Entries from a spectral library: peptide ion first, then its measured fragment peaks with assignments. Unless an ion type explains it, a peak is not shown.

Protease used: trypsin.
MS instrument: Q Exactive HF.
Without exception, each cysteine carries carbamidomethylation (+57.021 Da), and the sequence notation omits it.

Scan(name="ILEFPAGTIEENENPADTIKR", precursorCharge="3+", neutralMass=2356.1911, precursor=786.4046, mz_array=[169.097, 175.119, 199.180, 215.138, 227.175, 243.133, 327.166, 356.218, 703.405, 800.461, 914.501, 918.965, 919.454, 927.955, 1157.582, 1286.626, 1415.676], intensity_array=[104, 130, 1000, 94, 728, 131, 128, 592, 94, 608, 99, 95, 101, 576, 241, 224, 319], ion=["int. PA", "y_1", "a_2", "int. TI", "b_2", "int. LE", "int. PAGT", "b_3", "y_6", "y_7", "y_8", "y_17-H2O^2+", "y_17-NH3^2+", "y_17^2+", "y_10", "y_11", "y_12"])
Posterior probability: 99%

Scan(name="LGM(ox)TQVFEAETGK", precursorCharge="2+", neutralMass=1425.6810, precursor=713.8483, mz_array=[171.113, 204.135, 230.112, 249.091, 305.181, 318.148, 348.156, 434.223, 505.263, 634.305, 781.376, 880.439, 1008.501], intensity_array=[105, 401, 138, 115, 588, 201, 128, 166, 466, 183, 1000, 628, 208], ion=["b_2", "y_2", "int. TQ", "int. M(ox)T", "y_3", "b_3", "int. FEA", "y_4", "y_5", "y_6", "y_7", "y_8", "y_9"])
Posterior probability: 99%